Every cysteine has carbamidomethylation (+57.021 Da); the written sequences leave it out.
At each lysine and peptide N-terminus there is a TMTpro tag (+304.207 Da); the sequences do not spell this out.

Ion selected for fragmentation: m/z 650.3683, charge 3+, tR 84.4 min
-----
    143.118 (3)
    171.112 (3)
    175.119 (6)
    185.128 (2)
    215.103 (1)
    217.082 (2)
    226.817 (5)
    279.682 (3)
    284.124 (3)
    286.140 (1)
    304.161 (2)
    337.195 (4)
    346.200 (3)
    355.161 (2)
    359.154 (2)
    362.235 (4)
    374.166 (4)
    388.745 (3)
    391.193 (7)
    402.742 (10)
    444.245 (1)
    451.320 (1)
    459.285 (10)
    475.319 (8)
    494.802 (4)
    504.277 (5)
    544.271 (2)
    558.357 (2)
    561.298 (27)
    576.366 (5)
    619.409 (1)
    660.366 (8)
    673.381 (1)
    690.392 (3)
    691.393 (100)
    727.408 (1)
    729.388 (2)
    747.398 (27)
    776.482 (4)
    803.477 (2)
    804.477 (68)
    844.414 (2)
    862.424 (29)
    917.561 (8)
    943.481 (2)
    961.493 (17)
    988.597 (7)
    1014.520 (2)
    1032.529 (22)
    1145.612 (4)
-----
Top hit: GLTDIIAVDSVGLSER - high
Modified residues: only the fixed ones
Explained intensity: 87%
Bonds covered: 15 of 15
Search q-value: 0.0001
Source protein: ADP-L-glycero-D-manno-heptose-6-epimerase (rfaD, Q6MHK5)
Residues: 23-38
Taxon: Bdellovibrio bacteriovorus
Annotation: 691.393 b4 | 804.477 b5 | 862.424 y8 | 747.398 y7 | 561.298 y5 | 1032.529 y10 | 961.493 y9 | 917.561 b6 | 660.366 y6 | 475.319 b2 | 391.193 y3 | 988.597 b7 | 175.119 y1 | 504.277 y4 | 576.366 b3 | 374.166 y3-NH3 | 362.235 b1 | 776.482 a5 | 1145.612 y11 | 143.118 internal AV-CO | 171.112 internal AV | 217.082 internal TD | 844.414 y8-H2O | 185.128 internal IA | 558.357 b3-H2O | 544.271 y5-NH3 | 1014.520 y10-H2O | 729.388 y7-H2O | 304.161 y2 | 943.481 y9-H2O | 359.154 internal DSVG | 286.140 internal AVD | 215.103 internal VD | 673.381 b4-H2O

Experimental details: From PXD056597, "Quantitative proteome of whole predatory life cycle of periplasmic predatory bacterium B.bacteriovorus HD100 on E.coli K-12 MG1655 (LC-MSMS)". The analysed material came from Bdellovibrio bacteriovorus HD100. Sample details: strain: HD100 and K-12 MG1655; material: cell pellet; genotype: wild type; medium: Ca/HEPES buffer. Proteolysis was carried out with trypsin. Data were collected on Orbitrap Fusion Lumos.